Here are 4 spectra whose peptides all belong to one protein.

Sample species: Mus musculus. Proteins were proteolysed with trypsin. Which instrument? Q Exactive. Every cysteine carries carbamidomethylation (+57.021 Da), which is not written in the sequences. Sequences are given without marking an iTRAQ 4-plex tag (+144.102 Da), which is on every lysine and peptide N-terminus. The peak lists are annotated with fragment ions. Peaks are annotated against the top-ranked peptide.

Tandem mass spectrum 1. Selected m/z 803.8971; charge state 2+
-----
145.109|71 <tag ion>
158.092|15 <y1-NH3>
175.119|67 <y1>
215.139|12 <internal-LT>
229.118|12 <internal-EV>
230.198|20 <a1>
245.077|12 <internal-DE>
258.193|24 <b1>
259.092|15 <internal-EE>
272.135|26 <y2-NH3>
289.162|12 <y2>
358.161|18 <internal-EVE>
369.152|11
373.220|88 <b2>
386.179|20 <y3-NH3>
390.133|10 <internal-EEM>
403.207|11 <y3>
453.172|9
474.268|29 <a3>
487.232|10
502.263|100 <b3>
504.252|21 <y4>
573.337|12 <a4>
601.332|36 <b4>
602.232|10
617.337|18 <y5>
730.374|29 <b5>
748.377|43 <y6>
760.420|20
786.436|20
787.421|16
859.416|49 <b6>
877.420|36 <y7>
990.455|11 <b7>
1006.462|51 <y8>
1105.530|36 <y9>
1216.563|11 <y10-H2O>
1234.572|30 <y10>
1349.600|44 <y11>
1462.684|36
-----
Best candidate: IDEVEEMLTNNR (confidence 0.99)

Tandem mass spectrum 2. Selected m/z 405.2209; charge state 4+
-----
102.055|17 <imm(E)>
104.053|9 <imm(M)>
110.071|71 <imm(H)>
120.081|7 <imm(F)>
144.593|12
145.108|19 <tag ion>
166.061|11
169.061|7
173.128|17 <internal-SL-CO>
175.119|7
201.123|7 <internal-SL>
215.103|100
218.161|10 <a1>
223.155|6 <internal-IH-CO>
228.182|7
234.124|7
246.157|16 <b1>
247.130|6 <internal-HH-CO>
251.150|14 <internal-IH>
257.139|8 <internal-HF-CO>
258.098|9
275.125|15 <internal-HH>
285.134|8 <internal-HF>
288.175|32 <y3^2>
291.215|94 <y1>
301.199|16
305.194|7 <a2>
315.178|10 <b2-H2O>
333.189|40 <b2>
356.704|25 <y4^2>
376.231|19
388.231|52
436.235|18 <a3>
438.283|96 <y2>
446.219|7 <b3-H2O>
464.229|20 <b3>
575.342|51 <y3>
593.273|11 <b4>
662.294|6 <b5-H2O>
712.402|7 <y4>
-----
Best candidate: TSMESLIHHFK (confidence 0.99)

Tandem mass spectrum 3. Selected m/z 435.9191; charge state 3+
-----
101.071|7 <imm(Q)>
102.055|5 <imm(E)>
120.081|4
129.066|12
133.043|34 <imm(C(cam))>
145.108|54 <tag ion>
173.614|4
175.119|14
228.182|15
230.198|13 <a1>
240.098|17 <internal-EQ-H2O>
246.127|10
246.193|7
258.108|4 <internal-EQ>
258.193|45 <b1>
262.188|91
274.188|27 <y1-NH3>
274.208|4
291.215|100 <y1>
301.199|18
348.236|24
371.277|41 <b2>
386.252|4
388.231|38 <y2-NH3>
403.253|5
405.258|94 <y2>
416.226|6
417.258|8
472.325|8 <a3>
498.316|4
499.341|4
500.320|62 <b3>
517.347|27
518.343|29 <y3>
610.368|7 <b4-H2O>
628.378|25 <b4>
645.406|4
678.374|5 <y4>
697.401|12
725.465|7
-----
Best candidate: IIEQCLNK (confidence 0.99)

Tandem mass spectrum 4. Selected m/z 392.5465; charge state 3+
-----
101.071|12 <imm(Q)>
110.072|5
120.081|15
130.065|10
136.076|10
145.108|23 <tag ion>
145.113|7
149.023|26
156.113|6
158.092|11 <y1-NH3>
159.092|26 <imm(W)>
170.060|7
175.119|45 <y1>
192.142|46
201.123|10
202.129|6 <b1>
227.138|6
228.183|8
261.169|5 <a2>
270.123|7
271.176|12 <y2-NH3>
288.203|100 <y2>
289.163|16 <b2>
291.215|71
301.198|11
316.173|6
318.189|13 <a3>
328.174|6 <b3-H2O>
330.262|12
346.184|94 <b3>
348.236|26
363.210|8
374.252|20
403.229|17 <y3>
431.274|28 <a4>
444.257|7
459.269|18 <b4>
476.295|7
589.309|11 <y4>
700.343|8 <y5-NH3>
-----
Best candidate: GSGIQWDLR (confidence 0.99)

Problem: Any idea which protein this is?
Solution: NADH dehydrogenase [ubiquinone] iron-sulfur protein 2, mitochondrial (Ndufs2, Q91WD5).

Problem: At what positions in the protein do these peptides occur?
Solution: IDEVEEMLTNNR (255-266), GSGIQWDLR (295-303), IIEQCLNK (343-350), TSMESLIHHFK (373-383).

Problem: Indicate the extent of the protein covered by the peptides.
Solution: Together they cover 40 out of 463 residues (9%).